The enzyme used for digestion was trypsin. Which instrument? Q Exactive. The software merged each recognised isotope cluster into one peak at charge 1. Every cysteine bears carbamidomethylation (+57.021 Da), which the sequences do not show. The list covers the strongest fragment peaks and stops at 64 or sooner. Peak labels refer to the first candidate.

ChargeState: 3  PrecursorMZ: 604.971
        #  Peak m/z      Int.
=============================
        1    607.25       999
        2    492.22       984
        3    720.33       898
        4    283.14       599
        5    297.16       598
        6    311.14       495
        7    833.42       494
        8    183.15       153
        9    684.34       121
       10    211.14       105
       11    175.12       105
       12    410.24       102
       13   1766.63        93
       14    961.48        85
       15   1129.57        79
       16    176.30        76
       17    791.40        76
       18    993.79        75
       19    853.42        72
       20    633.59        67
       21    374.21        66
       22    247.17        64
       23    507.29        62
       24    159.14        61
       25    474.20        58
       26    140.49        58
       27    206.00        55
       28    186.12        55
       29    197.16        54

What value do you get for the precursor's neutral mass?
It is 1811.891 Da, since (m/z − 1.00728) × 3 gives that value.

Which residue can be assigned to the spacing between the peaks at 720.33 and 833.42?
Spacing 113.09 -> leucine or isoleucine (L/I), residue mass 113.08.

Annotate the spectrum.
175.12: y1 +R | 492.22: y4 +GME | 607.25: y5 +D | 720.33: y6 +I | 833.42: y7 +I | 961.48: y8 +Q | 1129.57: y10 +PA | 311.14: b2 +YF | 474.20: b3 +Y | 684.34: b5 +PL | 283.14: a2 | 183.15: internal PL-CO | 211.14: internal PL | 297.16: internal PAQ | 374.21: internal YPL | 507.29: internal PLPAQ

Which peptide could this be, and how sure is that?
YFYPLPAQIIDGMER
Certainty: 99%

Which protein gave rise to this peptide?
Thioredoxin domain-containing protein (txdc-12.2, Q9N5S7), residues 137 to 151.

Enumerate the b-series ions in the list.
b2, b3 and b5.

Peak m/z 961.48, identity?
m/z 961.48 is identified as y8, representing the last 8 residues (QIIDGMER), charge 1+.

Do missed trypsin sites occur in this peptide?
No missed cleavages.